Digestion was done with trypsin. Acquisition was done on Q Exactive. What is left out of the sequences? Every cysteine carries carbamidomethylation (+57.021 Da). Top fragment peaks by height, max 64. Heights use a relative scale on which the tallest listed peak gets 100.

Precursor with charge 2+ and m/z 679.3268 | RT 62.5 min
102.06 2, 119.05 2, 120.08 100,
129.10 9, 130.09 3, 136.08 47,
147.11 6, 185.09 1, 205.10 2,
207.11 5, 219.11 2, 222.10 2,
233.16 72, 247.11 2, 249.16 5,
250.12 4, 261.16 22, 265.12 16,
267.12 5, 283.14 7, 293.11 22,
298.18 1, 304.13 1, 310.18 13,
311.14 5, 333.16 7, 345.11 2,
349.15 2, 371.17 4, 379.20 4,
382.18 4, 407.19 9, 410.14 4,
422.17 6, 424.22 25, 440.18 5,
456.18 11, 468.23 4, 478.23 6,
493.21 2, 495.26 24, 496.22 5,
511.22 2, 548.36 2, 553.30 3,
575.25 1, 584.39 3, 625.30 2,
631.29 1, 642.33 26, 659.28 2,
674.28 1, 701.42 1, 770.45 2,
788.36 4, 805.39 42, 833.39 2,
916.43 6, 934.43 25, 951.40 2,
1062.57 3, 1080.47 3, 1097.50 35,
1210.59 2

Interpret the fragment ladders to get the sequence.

The 2+ precursor ion, m/z 679.3268, has neutral mass 1356.639 Da.

y series | from C-terminus | start H2O + H+ (19.018):
y1 147.11: +128.09 = K
y2 310.18: +163.07 = Y
y4 495.26: +185.08 = a gap, perhaps A + N, or G + Q
y5 642.33: +147.07 = F
y6 805.39: +163.06 = Y
y8 1097.50: +292.11 = a gap, perhaps E + Y
y9 1210.59: +113.09 = L/I
Whole peptide (MH+) minus the last y ion: 147.06 = F

b ladder from the N-terminus, baseline proton = 1.007:
b2 261.16: +260.15 = a gap, perhaps F + L/I
b3 424.22: +163.06 = Y
b? 934.43: +510.21 = an unread stretch
Whole peptide (MH+, less water) minus the last b ion: 405.21 = an unread stretch

Between the cleavages of b 424.22 and y 805.39, by the precursor mass: 129.04 = E
Between the cleavages of b 934.43 and y 495.26, by the precursor mass: 71.04 = A
Between the cleavages of b 934.43 and y 310.18, by the precursor mass: 114.04 = N

Peptide match FLYEYFANYK; calc. mass 1356.639 Da. The masses do not tell L from I, so that choice is not read from the ladders.

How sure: 0.99
Peak assignments: imm F (120.08) | a2 (233.16) | imm Y (136.08) | y6 (805.39) | y8 (1097.50) | y5 (642.33) | b3 (424.22) | b7 (934.43) | y4 (495.26) | internal YE (293.11) | b2 (261.16) | internal YE-CO (265.12) | y2 (310.18) | internal YEY (456.18) | y3-NH3 (407.19) | y1-H2O (129.10) | internal FAN (333.16) | internal YF-CO (283.14) | y1 (147.11) | y4-NH3 (478.23) | internal EYF-H2O (422.17) | b7-H2O (916.43) | internal YF (311.14) | internal EYF (440.18) | internal YFAN (496.22) | internal YFA (382.18) | y6-NH3 (788.36) | y1-NH3 (130.09) | y8-NH3 (1080.47) | internal FA (219.11) | imm E (102.06) | internal EYFA (511.22) | y9 (1210.59) | y5-NH3 (625.30) | internal ANY (349.15)